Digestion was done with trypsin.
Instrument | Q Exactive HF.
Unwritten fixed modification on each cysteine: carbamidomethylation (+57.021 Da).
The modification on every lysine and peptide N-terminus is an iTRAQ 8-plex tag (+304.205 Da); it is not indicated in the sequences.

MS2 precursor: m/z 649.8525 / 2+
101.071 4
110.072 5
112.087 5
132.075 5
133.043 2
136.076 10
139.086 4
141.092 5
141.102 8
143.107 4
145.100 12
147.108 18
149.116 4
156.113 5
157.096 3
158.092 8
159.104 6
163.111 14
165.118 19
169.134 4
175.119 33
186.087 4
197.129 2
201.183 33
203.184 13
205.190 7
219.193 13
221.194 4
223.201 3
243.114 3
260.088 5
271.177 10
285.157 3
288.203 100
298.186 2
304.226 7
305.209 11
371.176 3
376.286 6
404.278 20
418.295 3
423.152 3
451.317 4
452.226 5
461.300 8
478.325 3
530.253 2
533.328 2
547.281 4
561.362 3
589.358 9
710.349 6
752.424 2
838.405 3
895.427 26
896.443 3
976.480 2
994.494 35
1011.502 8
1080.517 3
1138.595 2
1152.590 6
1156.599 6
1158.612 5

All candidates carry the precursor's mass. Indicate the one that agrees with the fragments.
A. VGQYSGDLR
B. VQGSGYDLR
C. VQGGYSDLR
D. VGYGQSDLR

Choice A, VGQYSGDLR. How many b and y ions does each candidate match? 11 for A, 7 for B, 7 for C and 7 for D.

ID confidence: secure, 99%
Annotation:
m/z 101.07: imm Q
m/z 112.09: imm R-NH3
m/z 136.08: imm Y
m/z 158.09: y1-NH3
m/z 175.12: y1
m/z 186.09: internal GQ
m/z 260.09: internal SGD
m/z 271.18: y2-NH3
m/z 288.20: y2
m/z 376.29: a1
m/z 404.28: b1
m/z 423.15: internal YSGD
m/z 461.30: b2
m/z 530.25: y5-NH3
m/z 547.28: y5
m/z 561.36: a3
m/z 589.36: b3
m/z 710.35: y6
m/z 752.42: b4
m/z 838.41: y7
m/z 895.43: y8
m/z 1011.50: b7